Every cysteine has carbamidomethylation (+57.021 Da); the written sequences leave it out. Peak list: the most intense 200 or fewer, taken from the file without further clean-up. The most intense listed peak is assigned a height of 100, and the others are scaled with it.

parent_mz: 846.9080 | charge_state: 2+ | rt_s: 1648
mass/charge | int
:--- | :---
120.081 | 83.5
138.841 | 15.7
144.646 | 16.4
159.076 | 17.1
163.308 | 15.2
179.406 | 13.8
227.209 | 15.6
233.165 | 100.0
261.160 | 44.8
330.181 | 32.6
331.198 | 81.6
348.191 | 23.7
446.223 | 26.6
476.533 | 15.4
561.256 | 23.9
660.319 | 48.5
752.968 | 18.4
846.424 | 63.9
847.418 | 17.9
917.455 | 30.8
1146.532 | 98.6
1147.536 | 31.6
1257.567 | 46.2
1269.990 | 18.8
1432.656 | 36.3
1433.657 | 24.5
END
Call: FLSAQGGDASVVDDPSK
P(correct): 99%
PTMs: none | Error: +0.7 ppm | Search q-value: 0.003 | Measured neutral mass: 1691.801 Da | Peptide ends: one end was not made by the enzyme | Residues the ladder does not order: F1-L2, A4-Q5, G6-D8, A9-V11, P15-K17
Peak labels:
120.08: imm F
159.08: internal-SA
233.17: a(2)
261.16: b(2)
330.18: b(3)-H2O
331.20: y(3)
348.19: b(3)
446.22: y(4)
561.26: y(5)
660.32: y(6)
917.46: y(9)
1146.53: y(12)
1147.54: y(12) M+1
1257.57: y(13)-NH3
1432.66: y(15)
1433.66: y(15) M+1

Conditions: The digesting enzyme was trypsin. Acquired on Q Exactive HF with HCD.